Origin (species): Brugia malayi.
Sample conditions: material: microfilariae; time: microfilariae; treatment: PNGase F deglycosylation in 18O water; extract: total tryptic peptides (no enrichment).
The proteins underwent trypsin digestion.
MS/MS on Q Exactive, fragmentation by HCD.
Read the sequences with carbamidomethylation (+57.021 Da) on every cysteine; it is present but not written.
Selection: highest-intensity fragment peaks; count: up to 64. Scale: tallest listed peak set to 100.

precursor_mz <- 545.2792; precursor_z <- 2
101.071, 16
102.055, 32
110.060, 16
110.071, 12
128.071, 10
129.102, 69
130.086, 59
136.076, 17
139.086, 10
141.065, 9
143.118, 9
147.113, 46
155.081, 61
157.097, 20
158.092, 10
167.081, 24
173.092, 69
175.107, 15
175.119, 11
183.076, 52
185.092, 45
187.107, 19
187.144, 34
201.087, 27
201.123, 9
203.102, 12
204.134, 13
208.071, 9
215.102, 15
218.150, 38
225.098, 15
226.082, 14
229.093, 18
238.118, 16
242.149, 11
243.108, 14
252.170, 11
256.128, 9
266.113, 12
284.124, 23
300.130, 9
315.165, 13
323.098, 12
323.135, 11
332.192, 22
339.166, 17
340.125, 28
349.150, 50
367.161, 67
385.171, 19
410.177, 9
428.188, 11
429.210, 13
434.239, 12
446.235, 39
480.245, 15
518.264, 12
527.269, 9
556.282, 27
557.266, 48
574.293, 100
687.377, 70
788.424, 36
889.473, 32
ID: EATTIQNNAK
Probability: 99%
Other candidates: nothing close
Formula: C44H76N14O18
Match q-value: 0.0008
Precursor neutral mass: 1088.544 Da
Fragment assignments: y5 = 574.293, y6 = 687.377, a2 = 173.092, y1-H2O = 129.102, y1-NH3 = 130.086, b2-H2O = 183.076, y5-NH3 = 557.266, y1 = 147.113, TT-H2O internal = 185.092, y4 = 446.235, y2 = 218.150, y7 = 788.424, y8 = 889.473, a1 = 102.055, b2 = 201.087, b3-H2O = 284.124, y3 = 332.192, b4-H2O = 385.171, NN internal = 229.093, immonium Q = 101.071, TT-CO internal = 175.107, QN internal = 243.108, y4-NH3 = 429.210, y3-NH3 = 315.165, TT internal = 203.102, QNNA internal = 428.188, IQ internal = 242.149, NNA internal = 300.130, y2-NH3 = 201.123